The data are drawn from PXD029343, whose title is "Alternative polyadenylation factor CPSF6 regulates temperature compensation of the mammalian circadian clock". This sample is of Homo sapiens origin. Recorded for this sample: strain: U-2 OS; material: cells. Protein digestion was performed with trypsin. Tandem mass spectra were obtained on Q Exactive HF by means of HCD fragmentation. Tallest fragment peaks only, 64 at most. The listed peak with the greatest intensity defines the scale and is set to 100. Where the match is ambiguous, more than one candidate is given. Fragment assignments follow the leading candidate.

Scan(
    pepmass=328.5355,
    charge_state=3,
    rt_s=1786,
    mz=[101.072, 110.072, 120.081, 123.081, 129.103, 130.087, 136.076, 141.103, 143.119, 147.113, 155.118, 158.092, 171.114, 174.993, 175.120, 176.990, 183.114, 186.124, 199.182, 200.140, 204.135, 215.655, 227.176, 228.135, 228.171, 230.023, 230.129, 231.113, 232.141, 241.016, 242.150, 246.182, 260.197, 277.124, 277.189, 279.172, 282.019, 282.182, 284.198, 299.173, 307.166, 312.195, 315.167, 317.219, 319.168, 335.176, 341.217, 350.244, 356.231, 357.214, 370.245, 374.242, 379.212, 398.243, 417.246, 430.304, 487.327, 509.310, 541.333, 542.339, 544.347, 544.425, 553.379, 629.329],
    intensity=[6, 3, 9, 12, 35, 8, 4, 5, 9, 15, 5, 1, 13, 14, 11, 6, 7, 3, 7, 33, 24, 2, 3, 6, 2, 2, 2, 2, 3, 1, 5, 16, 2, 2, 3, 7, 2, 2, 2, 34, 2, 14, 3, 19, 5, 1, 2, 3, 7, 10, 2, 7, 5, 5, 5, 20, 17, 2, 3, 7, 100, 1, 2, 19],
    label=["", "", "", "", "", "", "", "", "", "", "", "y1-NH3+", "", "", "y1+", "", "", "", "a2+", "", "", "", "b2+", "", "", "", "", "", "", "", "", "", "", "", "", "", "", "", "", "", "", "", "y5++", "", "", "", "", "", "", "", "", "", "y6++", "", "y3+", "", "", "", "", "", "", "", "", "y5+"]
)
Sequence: LLKPDIER (fairly high)
Formula: C44H78N12O13
Calculated monoisotopic mass: 982.5811 Da
Explained intensity: 9%
Cleavages seen: 4 of 7
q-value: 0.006
Taxon: Homo sapiens
Observed mass: 982.585 Da
Order taken from the database: P4-D5, I6-E7